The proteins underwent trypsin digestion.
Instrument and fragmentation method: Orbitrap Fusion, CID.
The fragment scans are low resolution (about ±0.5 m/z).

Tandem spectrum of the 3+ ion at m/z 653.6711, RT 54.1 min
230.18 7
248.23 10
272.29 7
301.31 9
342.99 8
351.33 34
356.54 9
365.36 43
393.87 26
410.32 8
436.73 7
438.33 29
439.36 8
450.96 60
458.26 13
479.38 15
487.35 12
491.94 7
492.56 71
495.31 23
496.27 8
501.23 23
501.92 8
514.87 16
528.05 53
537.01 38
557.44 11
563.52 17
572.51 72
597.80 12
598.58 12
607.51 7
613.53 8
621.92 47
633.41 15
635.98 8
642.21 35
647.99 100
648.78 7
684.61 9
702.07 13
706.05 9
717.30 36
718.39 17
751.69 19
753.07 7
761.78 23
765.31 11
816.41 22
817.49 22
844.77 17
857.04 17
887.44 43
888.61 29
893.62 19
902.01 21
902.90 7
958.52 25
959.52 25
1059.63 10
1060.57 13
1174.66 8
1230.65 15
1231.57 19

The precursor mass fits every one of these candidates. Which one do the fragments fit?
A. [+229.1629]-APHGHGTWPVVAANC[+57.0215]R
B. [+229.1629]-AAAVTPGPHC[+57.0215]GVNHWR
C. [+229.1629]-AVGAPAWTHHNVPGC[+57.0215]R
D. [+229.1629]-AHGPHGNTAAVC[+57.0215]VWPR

The answer is D. b and y ions matched: 7 for A, 2 for B, 5 for C and 26 for D.

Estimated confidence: 99%
Explained peaks:
248.23: b3 2+
272.29: y2
301.31: b1
365.36: b5 2+
393.87: b6 2+
410.32: a2
438.33: b2
439.36: b2 isotope
450.96: b7 2+
458.26: y3
495.31: b3
496.27: b3 isotope
501.23: b8 2+
528.05: b9-H2O 2+
537.01: b9 2+
557.44: y4
563.52: b10-H2O 2+ or b14 3+
572.51: b10 2+
621.92: b11 2+
647.99: precursor-H2O 3+
684.61: y12 2+
702.07: b12 2+
717.30: y5
718.39: y5 isotope
751.69: b13 2+
761.78: y14 2+
816.41: y6
844.77: b14 2+
887.44: y7
888.61: y7 isotope
958.52: y8
1059.63: y9
1230.65: y11